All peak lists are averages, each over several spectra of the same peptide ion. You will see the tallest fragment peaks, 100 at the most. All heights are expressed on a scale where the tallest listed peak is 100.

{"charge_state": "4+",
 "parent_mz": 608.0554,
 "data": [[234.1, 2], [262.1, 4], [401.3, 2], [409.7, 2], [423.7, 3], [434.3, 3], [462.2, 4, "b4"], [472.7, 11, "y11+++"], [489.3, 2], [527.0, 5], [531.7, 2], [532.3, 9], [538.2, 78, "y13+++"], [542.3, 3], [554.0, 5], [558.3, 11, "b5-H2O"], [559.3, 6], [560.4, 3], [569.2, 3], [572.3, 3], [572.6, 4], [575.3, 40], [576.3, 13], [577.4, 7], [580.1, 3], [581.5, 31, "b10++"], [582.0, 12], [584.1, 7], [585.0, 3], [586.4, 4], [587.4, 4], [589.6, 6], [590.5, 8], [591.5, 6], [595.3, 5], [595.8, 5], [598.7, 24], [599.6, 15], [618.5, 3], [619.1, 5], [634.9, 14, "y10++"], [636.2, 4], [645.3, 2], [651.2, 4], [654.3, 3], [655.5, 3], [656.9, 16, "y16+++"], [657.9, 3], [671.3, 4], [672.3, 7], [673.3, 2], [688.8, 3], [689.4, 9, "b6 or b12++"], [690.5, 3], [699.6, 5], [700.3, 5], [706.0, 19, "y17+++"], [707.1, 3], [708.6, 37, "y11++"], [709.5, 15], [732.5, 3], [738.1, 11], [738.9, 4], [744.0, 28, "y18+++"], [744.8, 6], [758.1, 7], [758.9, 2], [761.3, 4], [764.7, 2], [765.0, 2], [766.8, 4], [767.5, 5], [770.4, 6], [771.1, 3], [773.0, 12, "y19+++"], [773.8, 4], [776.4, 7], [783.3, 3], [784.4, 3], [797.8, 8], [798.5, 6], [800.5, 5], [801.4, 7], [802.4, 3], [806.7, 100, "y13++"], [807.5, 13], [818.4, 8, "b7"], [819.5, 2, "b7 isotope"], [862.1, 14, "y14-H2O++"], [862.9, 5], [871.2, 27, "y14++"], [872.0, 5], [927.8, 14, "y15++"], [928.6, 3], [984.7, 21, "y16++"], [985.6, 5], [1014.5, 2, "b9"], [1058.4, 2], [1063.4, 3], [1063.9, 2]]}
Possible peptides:
  LSNFNIEPVFTDNHNIHVYR (99%)
Monoisotopic mass: 2428.1924 Da
Species: Schizosaccharomyces pombe
Order taken from the database: P8-V9, T11-R20

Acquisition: Biological source: Schizosaccharomyces pombe. The data were collected using CID fragmentation. Low-resolution MS/MS; allow 0.5 m/z on fragment masses.